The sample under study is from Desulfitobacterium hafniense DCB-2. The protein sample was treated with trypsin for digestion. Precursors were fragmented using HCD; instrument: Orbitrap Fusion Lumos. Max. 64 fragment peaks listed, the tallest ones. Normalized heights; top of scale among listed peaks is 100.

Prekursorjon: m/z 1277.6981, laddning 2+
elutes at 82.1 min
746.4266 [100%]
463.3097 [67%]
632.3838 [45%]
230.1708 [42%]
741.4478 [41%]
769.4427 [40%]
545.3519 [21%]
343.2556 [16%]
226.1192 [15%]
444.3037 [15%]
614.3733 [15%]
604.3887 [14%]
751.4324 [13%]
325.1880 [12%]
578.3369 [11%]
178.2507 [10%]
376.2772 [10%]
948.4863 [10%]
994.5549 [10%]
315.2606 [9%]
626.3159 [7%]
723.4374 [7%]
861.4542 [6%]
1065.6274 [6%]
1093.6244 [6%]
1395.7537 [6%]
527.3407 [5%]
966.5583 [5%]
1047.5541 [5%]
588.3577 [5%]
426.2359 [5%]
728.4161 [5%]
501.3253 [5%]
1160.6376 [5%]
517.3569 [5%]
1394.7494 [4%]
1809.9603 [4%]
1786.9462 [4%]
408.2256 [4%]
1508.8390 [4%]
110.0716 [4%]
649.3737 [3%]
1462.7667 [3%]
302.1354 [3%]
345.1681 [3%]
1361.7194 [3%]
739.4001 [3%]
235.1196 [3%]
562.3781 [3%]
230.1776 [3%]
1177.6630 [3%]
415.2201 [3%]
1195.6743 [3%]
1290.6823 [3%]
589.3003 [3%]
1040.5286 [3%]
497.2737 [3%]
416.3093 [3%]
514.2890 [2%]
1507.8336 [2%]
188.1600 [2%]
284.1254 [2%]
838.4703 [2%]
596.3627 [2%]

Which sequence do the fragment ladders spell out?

From precursor m/z 1277.6981 and charge 2+, the neutral mass comes to 2553.382 Da.

The y series goes from the C-terminus, and its starting value is water plus a proton (19.018):
y1 376.2772: +357.2594 = K(+229.16)
y2 463.3097: +87.0325 = S
y3 578.3369: +115.0272 = D
y4 649.3737: +71.0368 = A
y5 746.4266: +97.0529 = P
y6 861.4542: +115.0276 = D
y7 948.4863: +87.0321 = S
y8 1047.5541: +99.0678 = V
y9 1160.6376: +113.0835 = L/I
Whole peptide (MH+) minus the last y ion: 1393.75 = a stretch that the mass alone does not identify

b series, N-terminal end first, starting from the mass of a proton (1.007):
b1 343.2556: +342.2483 = L/I with the terminal +229.16
b2 444.3037: +101.0481 = T
b3 545.3519: +101.0482 = T
b4 632.3838: +87.0319 = S
b5 769.4427: +137.0589 = H
b7 994.5549: +225.1122 = a gap, perhaps P + Q
b8 1093.6244: +99.0695 = V
b? 1394.7494: +301.1250 = a gap, perhaps D + W
b? 1507.8336: +113.0842 = L/I

Putting the steps together: (+229.16)-LTTSH<gap 225.1122>V<gap 301.1250>LVSDPADSK(+229.16). This is not a full sequence. Read L as L or I.

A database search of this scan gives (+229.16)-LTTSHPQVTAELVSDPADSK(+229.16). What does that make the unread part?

PQ accounts for the 225.1122 gap (calc. 225.111).
TAE accounts for the 301.1250 gap (calc. 301.127).
The whole peptide comes to 2553.369 Da, against 2553.382 measured.

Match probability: 0.99
Interpreted peaks: {"376.2772": "y1", "463.3097": "y2", "578.3369": "y3", "649.3737": "y4", "746.4266": "y5", "861.4542": "y6", "948.4863": "y7", "1047.5541": "y8", "1160.6376": "y9", "343.2556": "b1", "444.3037": "b2", "545.3519": "b3", "632.3838": "b4", "769.4427": "b5", "994.5549": "b7", "1093.6244": "b8", "1394.7494": "b11", "1507.8336": "b12", "728.4161": "y5-H2O", "527.3407": "b3-H2O", "614.3733": "b4-H2O", "751.4324": "b5-H2O", "838.4703": "b14-H2O^2+", "315.2606": "a1", "416.3093": "a2", "517.3569": "a3", "604.3887": "a4", "741.4478": "a5", "966.5583": "a7", "1065.6274": "a8", "226.1192": "internal PQ", "235.1196": "internal HP", "284.1254": "internal DPA", "302.1354": "internal TAE", "325.1880": "internal PQV", "415.2201": "internal TAEL", "426.2359": "internal PQVT", "497.2737": "internal PQVTA", "626.3159": "internal PQVTAE", "110.0716": "imm H", "230.1708": "cleaved tag", "1395.7537": "b11 isotope", "1508.8390": "b12 isotope"}